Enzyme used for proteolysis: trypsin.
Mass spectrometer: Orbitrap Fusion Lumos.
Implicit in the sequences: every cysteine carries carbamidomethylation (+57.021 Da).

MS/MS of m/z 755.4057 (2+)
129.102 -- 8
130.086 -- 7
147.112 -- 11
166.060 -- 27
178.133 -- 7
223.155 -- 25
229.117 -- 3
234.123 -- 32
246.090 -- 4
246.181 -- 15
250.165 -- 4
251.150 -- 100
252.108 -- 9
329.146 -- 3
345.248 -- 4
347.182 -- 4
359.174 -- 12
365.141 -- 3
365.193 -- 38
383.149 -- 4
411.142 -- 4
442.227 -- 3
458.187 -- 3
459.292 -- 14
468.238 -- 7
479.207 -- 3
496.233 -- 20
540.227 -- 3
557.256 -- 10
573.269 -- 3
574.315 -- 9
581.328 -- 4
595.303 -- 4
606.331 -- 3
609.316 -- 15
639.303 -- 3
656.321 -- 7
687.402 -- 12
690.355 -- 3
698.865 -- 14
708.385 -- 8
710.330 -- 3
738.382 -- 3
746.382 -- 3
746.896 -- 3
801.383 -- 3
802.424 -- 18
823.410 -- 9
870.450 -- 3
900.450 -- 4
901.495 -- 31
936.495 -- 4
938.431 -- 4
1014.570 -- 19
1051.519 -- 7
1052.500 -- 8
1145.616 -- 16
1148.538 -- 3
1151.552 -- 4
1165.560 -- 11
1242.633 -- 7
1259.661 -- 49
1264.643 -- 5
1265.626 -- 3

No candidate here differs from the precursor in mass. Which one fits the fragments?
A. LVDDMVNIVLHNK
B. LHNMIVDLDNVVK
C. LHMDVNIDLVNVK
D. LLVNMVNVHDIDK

B, which is LHNMIVDLDNVVK. Totals of matched b and y ions: 3 for A, 22 for B, 12 for C and 2 for D.

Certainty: near certain
Fragment matches: {"b(2)": 251.150, "y(11)": 1259.661, "b(3)": 365.193, "y(8)": 901.495, "a(2)": 223.155, "b(4)": 496.233, "y(9)": 1014.570, "y(7)": 802.424, "y(10)": 1145.616, "y(2)": 246.181, "b(5)": 609.316, "y(12) 2+": 698.865, "y(4)": 459.292, "internal NMI": 359.174, "y(6)": 687.402, "y(1)": 147.112, "b(10)": 1165.560, "internal HN": 252.108, "y(5)": 574.315, "b(7)": 823.410, "b(6)": 708.385, "y(1)-H2O": 129.102, "b(9)": 1051.519, "a(4)": 468.238, "y(1)-NH3": 130.086, "y(11)-NH3": 1242.633, "b(11)": 1264.643, "internal NM": 246.090, "b(8)": 936.495, "b(3)-H2O": 347.182, "y(3)": 345.248, "internal HNM": 383.149, "internal DLDN": 458.187, "internal DL": 229.117, "internal LDNV": 442.227, "b(4)-NH3": 479.207, "y(12)-NH3 2+": 690.355, "internal DNV": 329.146, "precursor-NH3 2+": 746.896, "b(10)-NH3": 1148.538}